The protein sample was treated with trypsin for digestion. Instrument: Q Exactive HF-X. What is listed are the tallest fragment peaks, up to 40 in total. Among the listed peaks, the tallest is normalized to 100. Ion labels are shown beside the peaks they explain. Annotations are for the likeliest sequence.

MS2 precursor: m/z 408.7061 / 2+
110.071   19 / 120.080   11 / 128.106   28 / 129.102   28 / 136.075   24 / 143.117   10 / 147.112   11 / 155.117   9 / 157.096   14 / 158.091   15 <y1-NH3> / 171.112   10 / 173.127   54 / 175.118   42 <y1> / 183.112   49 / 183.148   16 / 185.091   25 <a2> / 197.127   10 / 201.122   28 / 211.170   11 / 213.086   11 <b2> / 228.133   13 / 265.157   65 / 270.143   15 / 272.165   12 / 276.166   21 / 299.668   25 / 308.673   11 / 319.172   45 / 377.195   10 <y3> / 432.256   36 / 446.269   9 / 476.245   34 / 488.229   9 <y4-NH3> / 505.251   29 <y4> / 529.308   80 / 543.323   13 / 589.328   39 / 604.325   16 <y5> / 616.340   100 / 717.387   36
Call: DPVQMAR (98%)
Modifications: none; Molecular formula: C33H57N11O11S; Calculated mass: 815.3960 Da; Mass error: +2.0 ppm; Cleavages seen: 4 of 6; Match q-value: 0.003; Neutral mass: 815.398 Da; Order not fixed by the main ion series: D1-P2, M5-A6